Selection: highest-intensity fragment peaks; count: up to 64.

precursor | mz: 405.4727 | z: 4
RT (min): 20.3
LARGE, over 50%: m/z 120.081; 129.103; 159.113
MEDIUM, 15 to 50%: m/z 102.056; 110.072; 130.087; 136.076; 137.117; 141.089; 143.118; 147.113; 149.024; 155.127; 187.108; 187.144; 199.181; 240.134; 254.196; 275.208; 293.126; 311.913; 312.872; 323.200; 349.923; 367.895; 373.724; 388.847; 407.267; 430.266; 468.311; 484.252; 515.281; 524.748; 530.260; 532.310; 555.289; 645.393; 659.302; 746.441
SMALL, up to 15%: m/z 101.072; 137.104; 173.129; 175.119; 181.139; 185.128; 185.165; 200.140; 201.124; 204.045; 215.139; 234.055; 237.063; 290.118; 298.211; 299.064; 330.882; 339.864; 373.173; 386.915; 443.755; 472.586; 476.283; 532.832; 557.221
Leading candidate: SVKEDSNLTLQEKK (99%)
PTMs: none; Precursor error: +2.7 ppm; Bonds covered: 7 of 13; Protein: Ras GTPase-activating-like protein IQGAP1 (IQGAP1, P46940); Precursor neutral mass: 1617.862 Da; Residues the ladder does not order: S1-V2, K3-N7, Q11-E12
Fragment assignments: immonium Q at 101.072, immonium E at 102.056, y1-H2O at 129.103, y1-NH3 at 130.087, y1 at 147.113, a2 at 159.113, b2 at 187.108, y2 at 275.208, y5²⁺ at 323.200, internal-KED at 373.173, y6²⁺ at 373.724, y7²⁺ at 430.266, y4-NH3 at 515.281, y4 at 532.310, y5 at 645.393, y6 at 746.441

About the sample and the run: Taxonomy: Homo sapiens. The sample: strain: SH-SY5Y; material: cells; genotype: tetracycline-inducible TrkA expression, induced; treatment: NGF, unstimulated control (SILAC mix); method: Q Exactive, triple SILAC labelling; extract: TrkA interactome pull-down; silac time points: 0, 5, 10 min. The peptides come from proteins digested with trypsin. Ions fragmented via HCD.